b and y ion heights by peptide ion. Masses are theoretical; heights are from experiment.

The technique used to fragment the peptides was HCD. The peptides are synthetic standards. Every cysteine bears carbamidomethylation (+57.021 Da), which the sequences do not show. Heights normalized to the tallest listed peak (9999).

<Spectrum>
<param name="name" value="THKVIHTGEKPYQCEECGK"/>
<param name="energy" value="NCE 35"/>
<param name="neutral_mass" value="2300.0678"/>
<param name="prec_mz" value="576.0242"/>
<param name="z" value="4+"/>
<MZ>147.113 204.134 239.114 358.714 364.165 466.277 574.912 585.731 622.250 688.328 742.811 782.281 793.335 861.864 1170.455</MZ>
<I>3391 1864 9999 3708 3198 1859 2683 1720 2406 9032 4665 4711 5224 3230 2842</I>
<ann>"y1" "y2" "b2" "b6(2+)" "y3" "b4" "y14(3+)" "y9(2+)" "y5" "y17(3+)" "y12(2+)" "y6" "y13(2+)" "y14(2+)" "y9"</ann>
</Spectrum>

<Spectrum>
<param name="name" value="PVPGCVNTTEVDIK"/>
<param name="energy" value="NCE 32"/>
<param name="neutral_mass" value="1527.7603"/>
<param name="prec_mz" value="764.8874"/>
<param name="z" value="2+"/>
<MZ>147.113 197.128 260.197 375.224 474.292 589.790 603.335 666.827 704.383 716.361 805.430 919.473 1018.542 1235.594 1332.646</MZ>
<I>2163 2145 3064 1194 775 207 449 9999 862 518 795 2115 1322 1572 2868</I>
<ann>"y1" "b2" "y2" "y3" "y4" "y10(2+)" "y5" "y12(2+)" "y6" "y13(2+)" "y7" "y8" "y9" "y11" "y12"</ann>
</Spectrum>

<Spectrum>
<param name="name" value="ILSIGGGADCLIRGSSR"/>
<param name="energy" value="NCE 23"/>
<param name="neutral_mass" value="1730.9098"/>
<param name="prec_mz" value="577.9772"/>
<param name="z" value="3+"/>
<MZ>175.119 227.175 314.207 427.292 474.756 532.269 567.788 596.299 624.809 653.320 709.862 735.890 753.378 809.920</MZ>
<I>34 1847 787 85 193 62 59 267 1296 6274 1366 585 9999 893</I>
<ann>"y1" "b2" "b3" "b4" "y8(2+)" "y9(2+)" "y10(2+)" "y11(2+)" "y12(2+)" "y13(2+)" "y14(2+)" "b15(2+)" "y15(2+)" "y16(2+)"</ann>
</Spectrum>

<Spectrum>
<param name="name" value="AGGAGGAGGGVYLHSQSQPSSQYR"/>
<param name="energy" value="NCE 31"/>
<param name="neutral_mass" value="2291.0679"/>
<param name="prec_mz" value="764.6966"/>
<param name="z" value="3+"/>
<MZ>129.066 175.119 186.087 257.124 314.146 338.182 369.182 371.167 442.204 553.273 640.305 652.803 709.345 737.358 790.876 840.410 868.921 897.432 925.943 952.448 961.461 989.972 1018.483 1080.507 1082.512 1167.539 1304.598 1417.682 1580.745</MZ>
<I>1401 1523 6098 1944 1295 583 386 1262 933 604 402 2973 891 7001 2001 892 1224 1771 9999 2175 2191 4419 5722 1379 649 3454 2861 845 460</I>
<ann>"b2" "y1" "b3" "b4" "b5" "y2" "y6(2+)" "b6" "b7" "y4" "y5" "y11(2+)" "y12(2+)" "y6" "y13(2+)" "y14(2+)" "y15(2+)" "y16(2+)" "y17(2+)" "y8" "y18(2+)" "y19(2+)" "y20(2+)" "y9" "y22(2+)" "y10" "y11" "y12" "y13"</ann>
</Spectrum>

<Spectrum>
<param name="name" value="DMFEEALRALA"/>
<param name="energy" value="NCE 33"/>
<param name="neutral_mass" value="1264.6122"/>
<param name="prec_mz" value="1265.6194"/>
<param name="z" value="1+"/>
<MZ>394.143 430.277 523.186 543.361 614.398 652.228 723.265 743.441 836.349 992.451 1063.488 1150.593 1176.572</MZ>
<I>1241 757 973 765 4577 1858 3337 3935 939 2881 1142 9999 1571</I>
<ann>"b3" "y4" "b4" "y5" "y6" "b5" "b6" "y7" "b7" "b8" "b9" "y10" "b10"</ann>
</Spectrum>

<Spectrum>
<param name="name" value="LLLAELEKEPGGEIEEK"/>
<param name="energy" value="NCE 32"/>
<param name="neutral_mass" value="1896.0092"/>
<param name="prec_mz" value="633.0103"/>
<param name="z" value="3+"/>
<MZ>147.113 227.175 276.155 340.259 405.198 411.297 429.714 518.282 540.339 558.283 622.804 647.325 653.423 679.346 704.346 743.867 761.368 779.386 782.466 835.928 858.420 892.470 987.463 1039.603 1115.558 1244.600 1357.685 1379.742 1486.727 1557.764</MZ>
<I>936 8339 1814 1277 1018 294 2348 1187 425 934 610 194 139 1665 652 2262 1730 4655 84 7563 9999 1406 2136 461 1728 1117 390 63 121 75</I>
<ann>"y1" "b2" "y2" "b3" "y3" "b4" "y8(2+)" "y4" "b5" "y10(2+)" "y11(2+)" "y5" "b6" "y12(2+)" "y6" "y13(2+)" "y7" "y14(2+)" "b7" "y15(2+)" "y8" "y16(2+)" "y9" "b9" "y10" "y11" "y12" "b13" "y13" "y14"</ann>
</Spectrum>